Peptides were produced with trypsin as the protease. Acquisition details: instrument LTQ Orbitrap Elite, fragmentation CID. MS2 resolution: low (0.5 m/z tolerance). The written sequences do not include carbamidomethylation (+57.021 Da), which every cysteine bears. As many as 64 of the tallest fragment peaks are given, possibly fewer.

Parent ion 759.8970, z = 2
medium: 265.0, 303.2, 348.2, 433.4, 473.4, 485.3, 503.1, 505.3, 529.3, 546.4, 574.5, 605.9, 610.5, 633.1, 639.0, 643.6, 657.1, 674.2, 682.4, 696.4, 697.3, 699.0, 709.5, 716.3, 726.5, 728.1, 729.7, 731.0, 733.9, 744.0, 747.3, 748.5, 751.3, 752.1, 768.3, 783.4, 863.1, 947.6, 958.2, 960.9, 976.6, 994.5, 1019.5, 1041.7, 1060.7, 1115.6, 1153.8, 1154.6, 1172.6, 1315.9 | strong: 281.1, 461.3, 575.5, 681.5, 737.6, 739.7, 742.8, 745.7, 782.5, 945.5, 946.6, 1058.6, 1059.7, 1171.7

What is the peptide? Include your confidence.
#1 YALLIYTNYEAGK | firm

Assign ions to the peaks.
945.5,y8
946.6,y8 isotope
1058.6,y9
737.6,b6
1059.7,y9 isotope
461.3,b4
1171.7,y10
782.5,y7
681.5,y6
783.4,y7 isotope
574.5,b5
348.2,b3
433.4,a4
682.4,y6 isotope
546.4,a5
1172.6,y10 isotope
1115.6,b9
1315.9,b11
473.4,y8 2+
1041.7,y9-NH3

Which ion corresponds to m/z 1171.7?
The peak at m/z 1171.7 is assigned to y10, which represents the last 10 residues (LIYTNYEAGK), charge 1+.